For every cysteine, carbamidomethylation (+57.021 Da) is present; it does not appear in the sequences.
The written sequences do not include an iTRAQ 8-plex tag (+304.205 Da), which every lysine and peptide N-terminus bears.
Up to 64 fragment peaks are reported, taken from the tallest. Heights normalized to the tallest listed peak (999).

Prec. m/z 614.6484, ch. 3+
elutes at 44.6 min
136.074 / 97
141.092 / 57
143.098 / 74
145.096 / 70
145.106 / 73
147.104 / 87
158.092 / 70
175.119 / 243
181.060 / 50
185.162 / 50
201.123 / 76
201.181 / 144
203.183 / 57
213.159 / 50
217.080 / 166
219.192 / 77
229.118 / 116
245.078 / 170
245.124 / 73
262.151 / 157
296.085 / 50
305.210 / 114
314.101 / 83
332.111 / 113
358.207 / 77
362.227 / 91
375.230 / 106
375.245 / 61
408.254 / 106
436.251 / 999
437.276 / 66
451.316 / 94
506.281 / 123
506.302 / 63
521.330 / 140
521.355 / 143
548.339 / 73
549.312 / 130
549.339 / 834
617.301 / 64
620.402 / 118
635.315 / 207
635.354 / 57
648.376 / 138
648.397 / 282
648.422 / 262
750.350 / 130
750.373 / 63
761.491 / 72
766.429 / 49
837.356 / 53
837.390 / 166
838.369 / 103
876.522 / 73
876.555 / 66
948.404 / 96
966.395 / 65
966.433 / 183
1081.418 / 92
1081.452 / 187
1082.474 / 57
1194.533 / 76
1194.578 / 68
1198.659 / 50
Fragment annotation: 158.092 [y1-NH3], 175.119 [y1], 201.123 [int. LS], 213.159 [int. LV], 229.118 [int. LD], 245.078 [int. DE], 245.124 [y2-NH3], 262.151 [y2], 314.101 [int. DES-H2O], 332.111 [int. DES], 358.207 [y3-NH3], 375.230 [y3], 408.254 [a1], 436.251 [b1], 506.281 [y4], 549.339 [b2], 617.301 [y5-H2O], 620.402 [a3], 635.315 [y5], 648.397 [b3], 750.350 [y6], 761.491 [b4], 837.390 [y7], 876.522 [b5], 948.404 [y8-H2O], 966.433 [y8], 1081.452 [y9], 1194.533 [y10]
Likeliest peptide: MLVLDESDEMLSR
Conf.: very strong, 99%
Calculated mass: 1840.9217 Da
Matched intensity: 62%
Backbone bonds with an ion: 12 of 12
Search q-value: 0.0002

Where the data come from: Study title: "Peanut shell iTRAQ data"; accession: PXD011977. This one is from Arachis hypogaea. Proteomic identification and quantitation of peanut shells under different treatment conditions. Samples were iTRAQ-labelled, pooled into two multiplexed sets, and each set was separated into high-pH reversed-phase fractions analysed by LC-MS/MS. Sample conditions: run type: fraction series; material: shell; extract: high-pH reversed-phase peptide fraction; itraq channels: mixed treatment conditions. The proteins underwent trypsin digestion. The spectra were recorded on TripleTOF 5600.